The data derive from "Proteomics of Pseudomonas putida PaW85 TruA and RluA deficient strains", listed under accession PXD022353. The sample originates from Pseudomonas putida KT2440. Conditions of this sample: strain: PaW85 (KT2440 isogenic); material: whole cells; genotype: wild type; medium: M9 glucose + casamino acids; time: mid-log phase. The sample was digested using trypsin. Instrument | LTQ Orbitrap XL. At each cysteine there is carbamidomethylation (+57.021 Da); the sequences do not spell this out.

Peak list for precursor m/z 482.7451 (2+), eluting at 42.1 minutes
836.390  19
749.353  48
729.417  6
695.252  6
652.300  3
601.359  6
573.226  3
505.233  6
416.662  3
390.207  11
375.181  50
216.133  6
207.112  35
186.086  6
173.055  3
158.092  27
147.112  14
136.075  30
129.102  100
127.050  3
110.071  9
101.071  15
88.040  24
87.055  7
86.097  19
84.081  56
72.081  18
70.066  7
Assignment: KSPFDSGAR, 99%
Elemental formula: C41H65N13O14
Precursor mass error: -1.8 ppm
Bond coverage: 5 of 8
From protein: Peptide chain release factor 2 (prfB, A0A140FW22)
Fragment annotation: immonium P = 70.07 | immonium K-NH3 = 84.08 | immonium D = 88.04 | y1-NH3 = 158.09 | b2 = 216.13 | y7^2+ = 375.18 | y4 = 390.21 | y5 = 505.23 | y6 = 652.30 | y7 = 749.35 | y8 = 836.39